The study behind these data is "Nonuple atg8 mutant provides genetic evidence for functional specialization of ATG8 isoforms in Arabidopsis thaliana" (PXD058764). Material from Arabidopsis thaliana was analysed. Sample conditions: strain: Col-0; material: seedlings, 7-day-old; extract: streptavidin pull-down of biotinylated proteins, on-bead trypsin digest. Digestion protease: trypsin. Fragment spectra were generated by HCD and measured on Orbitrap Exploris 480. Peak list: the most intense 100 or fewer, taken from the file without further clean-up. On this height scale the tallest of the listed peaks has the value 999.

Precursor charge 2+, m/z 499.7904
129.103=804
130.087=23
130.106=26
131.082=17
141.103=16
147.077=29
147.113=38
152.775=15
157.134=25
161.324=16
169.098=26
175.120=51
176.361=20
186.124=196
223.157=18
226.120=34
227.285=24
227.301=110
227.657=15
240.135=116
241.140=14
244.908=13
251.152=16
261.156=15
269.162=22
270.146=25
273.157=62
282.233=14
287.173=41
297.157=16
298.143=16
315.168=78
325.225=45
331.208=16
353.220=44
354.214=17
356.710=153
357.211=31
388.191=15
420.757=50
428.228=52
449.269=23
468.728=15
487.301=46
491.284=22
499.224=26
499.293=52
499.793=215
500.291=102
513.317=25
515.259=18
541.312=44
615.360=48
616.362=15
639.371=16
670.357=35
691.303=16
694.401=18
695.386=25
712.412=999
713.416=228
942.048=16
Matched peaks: y1 at 175.120, y3 at 331.208, y5 at 487.301, y6 at 615.360, y7 at 712.412, y7²⁺ at 356.710, y8²⁺ at 420.757, y9²⁺ at 449.269, b3 at 287.173, y7-NH3 at 695.386, b3-H2O at 269.162, b3-NH3 at 270.146, a2 at 131.082, precursor-NH3²⁺ at 491.284, precursor²⁺ at 499.793, internal-GK at 186.124, internal-PQ at 226.120, internal-KPQ at 354.214, y7²⁺ M+1 at 357.211, precursor²⁺ M+1 at 500.291, y6 M+1 at 616.362, y7 M+1 at 713.416
Proposed sequence: TGKPQGVGVR
Confidence: 99%
PTMs: none
Calculated monoisotopic mass: 997.5669 Da
Precursor error: -0.6 ppm
Explained intensity: 54%
Cleavages seen: 7 of 9
Measured neutral mass: 997.566 Da
Order not shown by the fragments: G6-V7, G8-V9